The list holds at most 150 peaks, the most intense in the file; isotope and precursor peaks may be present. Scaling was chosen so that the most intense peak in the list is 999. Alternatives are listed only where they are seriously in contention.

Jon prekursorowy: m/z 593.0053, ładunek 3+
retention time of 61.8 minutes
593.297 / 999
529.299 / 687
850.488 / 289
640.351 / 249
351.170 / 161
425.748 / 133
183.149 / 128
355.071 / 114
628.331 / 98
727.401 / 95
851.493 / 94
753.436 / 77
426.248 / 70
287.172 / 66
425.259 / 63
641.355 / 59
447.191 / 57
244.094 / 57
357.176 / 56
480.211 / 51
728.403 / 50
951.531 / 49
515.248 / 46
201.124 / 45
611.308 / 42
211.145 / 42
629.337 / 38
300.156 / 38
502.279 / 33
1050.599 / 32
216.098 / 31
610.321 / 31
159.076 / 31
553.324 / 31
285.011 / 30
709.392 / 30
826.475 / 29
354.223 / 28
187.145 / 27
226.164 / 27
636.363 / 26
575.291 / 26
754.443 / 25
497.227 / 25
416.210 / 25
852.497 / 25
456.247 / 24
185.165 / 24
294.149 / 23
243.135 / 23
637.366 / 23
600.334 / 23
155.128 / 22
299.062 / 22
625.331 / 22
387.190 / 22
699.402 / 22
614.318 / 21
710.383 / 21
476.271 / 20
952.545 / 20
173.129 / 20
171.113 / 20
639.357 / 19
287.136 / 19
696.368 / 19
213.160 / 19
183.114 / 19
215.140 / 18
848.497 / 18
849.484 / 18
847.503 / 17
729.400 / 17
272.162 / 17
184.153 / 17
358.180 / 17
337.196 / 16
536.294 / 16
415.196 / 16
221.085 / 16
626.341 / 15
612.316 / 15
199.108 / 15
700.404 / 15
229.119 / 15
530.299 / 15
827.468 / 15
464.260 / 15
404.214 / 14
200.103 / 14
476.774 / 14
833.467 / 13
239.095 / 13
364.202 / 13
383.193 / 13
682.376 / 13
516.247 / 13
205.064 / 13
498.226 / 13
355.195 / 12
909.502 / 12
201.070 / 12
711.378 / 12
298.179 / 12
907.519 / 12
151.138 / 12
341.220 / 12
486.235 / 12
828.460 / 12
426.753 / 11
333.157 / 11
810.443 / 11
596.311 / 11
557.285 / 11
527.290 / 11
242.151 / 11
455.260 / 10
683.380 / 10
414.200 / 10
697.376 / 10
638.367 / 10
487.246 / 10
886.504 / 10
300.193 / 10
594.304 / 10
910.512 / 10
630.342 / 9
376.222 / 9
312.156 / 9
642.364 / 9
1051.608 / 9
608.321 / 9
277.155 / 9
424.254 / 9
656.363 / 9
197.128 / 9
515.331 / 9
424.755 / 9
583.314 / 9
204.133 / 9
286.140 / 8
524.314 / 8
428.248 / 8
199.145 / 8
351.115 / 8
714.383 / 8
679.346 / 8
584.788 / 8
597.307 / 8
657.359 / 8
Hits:
1. TGIDQLVVTPISQAQAK[+8.0142] (high)
Precursor error: +3.8 ppm | Share of listed intensity explained: 39% | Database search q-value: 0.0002 | Protein match: ATP-dependent RNA helicase DHX8 (DHX8, Q14562) | Residues: 869-885 | Order not fixed by the main ion series: T1-G2
Assigned peaks: 155.128 y1+ | 159.076 b2+ | 226.164 y2+ | 272.162 b3+ | 286.140 internal GID | 287.136 internal SQA | 298.179 internal VTP | 300.193 internal VVT | 337.196 y3-NH3+ | 341.220 internal QLV | 354.223 y3+ | 357.176 internal IDQ | 358.180 internal IDQ iso1 | 387.190 b4+ | 414.200 internal GIDQ | 415.196 internal SQAQ | 425.259 y4+ | 425.748 y8++ | 426.248 y8++ iso1 | 426.753 y8++ iso2 | 456.247 internal DQLV | 476.271 y9++ | 476.774 y9++ iso1 | 515.248 b5+ | 516.247 b5+ iso1 | 536.294 y5-NH3+ | 553.324 y5+ | 600.334 a6+ | 610.321 b6-H2O+ | 611.308 b6-NH3+ | 612.316 b6-NH3+ iso1 | 625.331 internal PISQAQ | 628.331 b6+ | 629.337 b6+ iso1 | 630.342 b6+ iso2 | 640.351 y6+ | 641.355 y6+ iso1 | 642.364 y6+ iso2 | 699.402 a7+ | 700.404 a7+ iso1 | 709.392 b7-H2O+ | 710.383 b7-NH3+ | 727.401 b7+ | 728.403 b7+ iso1 | 729.400 b7+ iso2 | 753.436 y7+ | 754.443 y7+ iso1 | 826.475 b8+ | 833.467 y8-NH3+ | 850.488 y8+ | 851.493 y8+ iso1 | 852.497 y8+ iso2 | 909.502 b9-H2O+ | 910.512 b9-H2O+ iso1 | 951.531 y9+ | 1050.599 y10+ | 1051.608 y10+ iso1

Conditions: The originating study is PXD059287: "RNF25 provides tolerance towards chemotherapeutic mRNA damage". Species of origin: Homo sapiens. Sample conditions: strain: HAP1; material: cells; dose: 5 µM; time: 4 hours; extract: diGly (ubiquitin remnant) peptide enrichment. Peptides were generated by digestion with trypsin. The peptide ions were fragmented by HCD; the mass spectrometer was Q Exactive Plus.